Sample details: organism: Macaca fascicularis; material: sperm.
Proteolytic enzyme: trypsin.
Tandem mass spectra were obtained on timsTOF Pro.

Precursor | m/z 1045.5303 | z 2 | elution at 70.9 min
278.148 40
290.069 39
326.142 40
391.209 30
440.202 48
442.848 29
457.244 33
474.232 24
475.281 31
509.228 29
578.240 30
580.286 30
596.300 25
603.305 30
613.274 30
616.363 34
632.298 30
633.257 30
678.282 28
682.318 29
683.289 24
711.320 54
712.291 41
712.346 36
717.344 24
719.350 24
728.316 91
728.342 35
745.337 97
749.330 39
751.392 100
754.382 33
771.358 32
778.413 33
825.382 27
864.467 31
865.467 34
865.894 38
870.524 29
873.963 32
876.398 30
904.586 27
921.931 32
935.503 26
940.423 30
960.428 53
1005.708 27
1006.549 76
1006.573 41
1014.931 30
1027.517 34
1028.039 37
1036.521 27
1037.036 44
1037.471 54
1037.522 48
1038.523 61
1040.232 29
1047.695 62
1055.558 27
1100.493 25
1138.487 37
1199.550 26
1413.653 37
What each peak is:
475.281 → y4
751.392 → y6 +FE
864.467 → y7 +I
935.503 → y8 +A
1006.549 → y9 +A
873.963 → y16++
457.244 → b4
745.337 → b7 +SSN
865.467 → y16-NH3++
326.142 → b3-H2O
440.202 → b4-NH3
728.316 → b7-NH3
825.382 → b8-NH3
717.344 → a7
1036.521 → prec-H2O++
1037.036 → prec-NH3++
Proposed sequence: QSQISSNPELAAIFESIQK, good, 90%
Modifications: none
Bonds covered: 8 of 18
Observed mass: 2089.046 Da
Residues whose order the peaks leave open: Q1-Q3, S5-N7, P8-L10, F14-E15, S16-K19